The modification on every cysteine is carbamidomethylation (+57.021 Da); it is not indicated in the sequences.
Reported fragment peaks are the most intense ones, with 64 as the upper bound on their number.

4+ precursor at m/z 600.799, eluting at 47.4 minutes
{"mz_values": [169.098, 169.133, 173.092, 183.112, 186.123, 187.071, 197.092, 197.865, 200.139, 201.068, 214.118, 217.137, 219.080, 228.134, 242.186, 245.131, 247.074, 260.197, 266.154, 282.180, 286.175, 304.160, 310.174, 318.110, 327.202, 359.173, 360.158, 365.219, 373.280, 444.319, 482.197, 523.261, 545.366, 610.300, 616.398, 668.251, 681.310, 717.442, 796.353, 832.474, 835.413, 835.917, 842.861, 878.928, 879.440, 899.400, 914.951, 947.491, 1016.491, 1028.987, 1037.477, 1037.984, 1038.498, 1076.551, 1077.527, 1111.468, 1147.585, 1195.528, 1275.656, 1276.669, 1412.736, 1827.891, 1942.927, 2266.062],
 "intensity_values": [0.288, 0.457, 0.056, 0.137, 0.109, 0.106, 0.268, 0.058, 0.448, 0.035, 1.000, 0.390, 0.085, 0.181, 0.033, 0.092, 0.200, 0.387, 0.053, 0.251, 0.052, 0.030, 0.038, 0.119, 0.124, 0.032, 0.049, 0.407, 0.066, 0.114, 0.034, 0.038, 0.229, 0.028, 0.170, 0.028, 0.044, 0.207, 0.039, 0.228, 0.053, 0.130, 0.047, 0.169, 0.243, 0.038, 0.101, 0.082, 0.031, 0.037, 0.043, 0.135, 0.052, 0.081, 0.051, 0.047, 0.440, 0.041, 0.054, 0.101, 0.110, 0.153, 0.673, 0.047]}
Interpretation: VNLMDASGAEHKAEDDTATAILK
Estimated probability: 0.99
Also possible: none
Theoretical neutral mass: 2399.1639 Da
Matched intensity: 69%
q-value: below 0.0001
Organism: Sordaria macrospora
Observed mass: 2399.167 Da
Peak labels:
- internal-TA, 173.092
- a2+, 186.123
- internal-DA, 187.071
- b2-NH3+, 197.092
- internal-KA, 200.139
- b2+, 214.118
- internal-LM-CO, 217.137
- internal-MD-CO, 219.080
- internal-NL, 228.134
- y2-H2O+, 242.186
- internal-LM, 245.131
- internal-MD, 247.074
- y2+, 260.197
- internal-TAI, 286.175
- b3-NH3+, 310.174
- internal-MDA, 318.110
- b3+, 327.202
- internal-NLM, 359.173
- internal-LMD, 360.158
- y3+, 373.280
- y4+, 444.319
- y5+, 545.366
- y6+, 616.398
- y7+, 717.442
- y8+, 832.474
- y16++, 835.413
- y17++, 878.928
- y9+, 947.491
- y20-NH3++, 1028.987
- y20++, 1037.477
- y10+, 1076.551
- y11+, 1147.585
- y12+, 1275.656
- y13+, 1412.736
- y18+, 1827.891
- y19+, 1942.927

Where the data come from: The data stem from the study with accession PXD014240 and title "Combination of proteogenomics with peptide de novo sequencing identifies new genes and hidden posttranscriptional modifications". The sample derives from Sordaria macrospora. Experimental condition: strain: R19027 (wild type); genotype: wild type; genome: PRJNA391581; material: mycelium; time: 7 days; medium: BMM liquid medium; method: trypsin digestion, pH 8. The proteins had been digested by trypsin.